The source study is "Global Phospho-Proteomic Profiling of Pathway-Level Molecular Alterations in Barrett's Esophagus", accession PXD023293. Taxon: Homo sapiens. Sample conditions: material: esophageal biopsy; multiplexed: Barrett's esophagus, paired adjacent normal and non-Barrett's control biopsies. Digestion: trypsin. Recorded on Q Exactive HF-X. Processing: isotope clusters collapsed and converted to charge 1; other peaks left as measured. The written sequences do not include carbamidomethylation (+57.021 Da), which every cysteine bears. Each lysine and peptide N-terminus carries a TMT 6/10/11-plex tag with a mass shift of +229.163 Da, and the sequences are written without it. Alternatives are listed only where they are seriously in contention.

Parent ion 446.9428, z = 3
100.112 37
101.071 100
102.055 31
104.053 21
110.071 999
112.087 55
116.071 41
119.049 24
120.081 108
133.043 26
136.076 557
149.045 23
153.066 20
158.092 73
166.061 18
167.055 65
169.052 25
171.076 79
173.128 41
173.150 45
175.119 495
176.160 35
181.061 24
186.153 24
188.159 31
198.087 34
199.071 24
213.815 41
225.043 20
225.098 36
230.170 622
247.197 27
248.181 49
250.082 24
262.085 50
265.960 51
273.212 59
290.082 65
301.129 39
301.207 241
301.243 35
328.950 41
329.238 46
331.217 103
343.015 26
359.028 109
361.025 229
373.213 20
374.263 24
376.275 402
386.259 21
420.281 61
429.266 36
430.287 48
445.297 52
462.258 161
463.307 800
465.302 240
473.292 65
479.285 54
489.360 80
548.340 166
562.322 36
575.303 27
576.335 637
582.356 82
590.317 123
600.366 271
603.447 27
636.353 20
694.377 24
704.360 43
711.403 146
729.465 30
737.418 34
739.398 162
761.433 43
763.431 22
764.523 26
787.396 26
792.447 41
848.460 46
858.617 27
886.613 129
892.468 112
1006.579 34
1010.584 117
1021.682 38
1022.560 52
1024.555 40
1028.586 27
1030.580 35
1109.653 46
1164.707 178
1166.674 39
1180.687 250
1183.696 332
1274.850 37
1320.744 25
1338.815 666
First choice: VTVKYDR
How sure: 80%
Neutral mass: 1337.807 Da
Fragment assignments:
  112.087 immonium R-17
  136.076 immonium Y
  158.092 y1-17
  175.119 y1
  230.170 tag ion
  301.243 a1
  329.238 b1
  430.287 b2
  858.617 a4
  886.613 b4
  1010.584 y6
  1164.707 b6
  1338.815 p